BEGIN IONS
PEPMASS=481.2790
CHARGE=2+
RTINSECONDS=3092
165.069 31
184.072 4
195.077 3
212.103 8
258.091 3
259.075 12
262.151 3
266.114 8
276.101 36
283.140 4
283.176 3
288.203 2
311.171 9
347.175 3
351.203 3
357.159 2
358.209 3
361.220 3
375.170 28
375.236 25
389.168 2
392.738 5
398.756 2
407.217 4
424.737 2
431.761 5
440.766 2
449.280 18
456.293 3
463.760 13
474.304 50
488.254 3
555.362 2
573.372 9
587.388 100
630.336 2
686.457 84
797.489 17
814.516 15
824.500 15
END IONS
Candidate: M(ox)QVLVSRI
Estimated probability: 99%
Theoretical neutral mass: 960.5426 Da
Source protein: Bcl-2-like protein 1 (BCL2L1, Q07817)
Taxon: Homo sapiens
Measured neutral mass: 960.543 Da
Residues whose order the peaks leave open: R7-I8
Matched peaks: y5 (587.388), y6 (686.457), y4 (474.304), b2 (276.101), b3 (375.170), y3 (375.236), p-CH4SO++ (449.280), y7-NH3 (797.489), y7 (814.516), b2-NH3 (259.075), b3-CH4SO (311.171), b2-CH4SO (212.103), b7-NH3++ (407.217), b4 (488.254), a3 (347.175), b2-H2O (258.091), y4-H2O (456.293), y3-NH3 (358.209), y2 (288.203), b3-H2O (357.159), y7-H2O++ (398.756)

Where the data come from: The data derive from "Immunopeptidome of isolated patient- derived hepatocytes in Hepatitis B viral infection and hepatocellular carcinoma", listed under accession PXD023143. organism=Homo sapiens. Recorded for this sample: extract: HLA-I bound peptides (immunoprecipitation). There was no protease digestion in this experiment. MS/MS on Orbitrap Fusion Lumos, fragmentation by HCD.